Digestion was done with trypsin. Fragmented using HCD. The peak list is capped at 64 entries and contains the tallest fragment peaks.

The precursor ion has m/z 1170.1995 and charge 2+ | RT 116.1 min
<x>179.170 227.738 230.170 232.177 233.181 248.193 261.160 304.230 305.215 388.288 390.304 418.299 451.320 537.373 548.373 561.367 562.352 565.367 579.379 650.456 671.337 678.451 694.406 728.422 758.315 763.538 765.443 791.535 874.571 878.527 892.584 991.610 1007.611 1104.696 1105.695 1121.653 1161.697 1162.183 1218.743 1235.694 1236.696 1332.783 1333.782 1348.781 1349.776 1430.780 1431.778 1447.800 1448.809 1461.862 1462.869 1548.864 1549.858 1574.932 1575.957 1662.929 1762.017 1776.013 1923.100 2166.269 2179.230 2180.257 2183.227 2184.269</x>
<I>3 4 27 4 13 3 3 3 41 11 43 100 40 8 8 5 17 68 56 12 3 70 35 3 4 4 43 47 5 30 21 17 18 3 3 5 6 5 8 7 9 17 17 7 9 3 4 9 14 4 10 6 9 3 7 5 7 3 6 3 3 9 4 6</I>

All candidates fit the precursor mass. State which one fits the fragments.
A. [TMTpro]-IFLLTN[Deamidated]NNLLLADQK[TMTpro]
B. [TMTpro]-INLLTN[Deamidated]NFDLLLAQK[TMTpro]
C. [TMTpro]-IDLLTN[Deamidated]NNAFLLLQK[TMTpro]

Best fit: A

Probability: 99%
Identified fragments:
internal FL 261.160
intact tag 305.215
a1 390.304
b1 418.299
y1 451.320
a2 537.373
y2-H2O 561.367
y2-NH3 562.352
b2 565.367
y2 579.379
a3 650.456
b3 678.451
y3 694.406
a4 763.538
y4 765.443
b4 791.535
b5-H2O 874.571
y5 878.527
b5 892.584
y6 991.610
b6 1007.611
y7 1104.696
y7 isotope 1105.695
b7 1121.653
y8 1218.743
b8 1235.694
b8 isotope 1236.696
y9 1332.783
y9 isotope 1333.782
b9 1348.781
b9 isotope 1349.776
y10-NH3 1430.780
y10-NH3 isotope 1431.778
y10 1447.800
y10 isotope 1448.809
b10 1461.862
y11 1548.864
y11 isotope 1549.858